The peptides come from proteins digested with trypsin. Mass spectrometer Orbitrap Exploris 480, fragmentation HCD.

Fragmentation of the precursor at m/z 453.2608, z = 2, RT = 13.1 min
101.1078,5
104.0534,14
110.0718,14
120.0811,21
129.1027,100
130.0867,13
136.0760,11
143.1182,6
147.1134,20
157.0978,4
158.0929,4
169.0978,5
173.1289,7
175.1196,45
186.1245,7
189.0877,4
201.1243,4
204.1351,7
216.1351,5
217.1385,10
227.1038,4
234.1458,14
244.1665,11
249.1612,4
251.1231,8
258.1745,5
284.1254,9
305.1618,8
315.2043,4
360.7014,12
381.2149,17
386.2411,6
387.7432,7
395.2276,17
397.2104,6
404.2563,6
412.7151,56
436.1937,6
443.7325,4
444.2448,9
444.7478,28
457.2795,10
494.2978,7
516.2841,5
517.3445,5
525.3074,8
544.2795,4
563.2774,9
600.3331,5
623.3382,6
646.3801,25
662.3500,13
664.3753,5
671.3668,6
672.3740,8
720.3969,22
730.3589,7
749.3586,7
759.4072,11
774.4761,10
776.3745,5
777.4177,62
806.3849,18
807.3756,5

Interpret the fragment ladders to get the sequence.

The 2+ precursor ion, m/z 453.2608, has neutral mass 904.507 Da.

Reading the y ions from the C-terminus, with water plus a proton (19.018) as the start:
y1 147.1134: +128.0956 = K
y2 204.1351: +57.0217 = G
y4 404.2563: +200.1212 = a gap, perhaps L/I + S, or T + V
y5 517.3445: +113.0882 = L/I
y6 646.3801: +129.0356 = E
y7 774.4761: +128.0960 = K
Taking the last y ion from MH+ leaves 131.04 = M

So far the sequence reads MKEL(200.1212 Da)GK, with masses in place of the unread parts. Leu and Ile weigh the same, so both are written L.

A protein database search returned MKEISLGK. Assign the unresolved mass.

200.1212 = SL (calculated 200.116)
The peptide's calculated mass is 904.505 Da.

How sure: high, 99%
Ions assigned:
101.1078 immonium K
104.0534 immonium M
129.1027 y1-H2O
130.0867 y1-NH3
147.1134 y1
186.1245 y2-H2O
204.1351 y2
386.2411 y4-H2O
387.7432 y7++
404.2563 y4
444.7478 prec-NH3++
517.3445 y5
646.3801 y6
759.4072 b7
774.4761 y7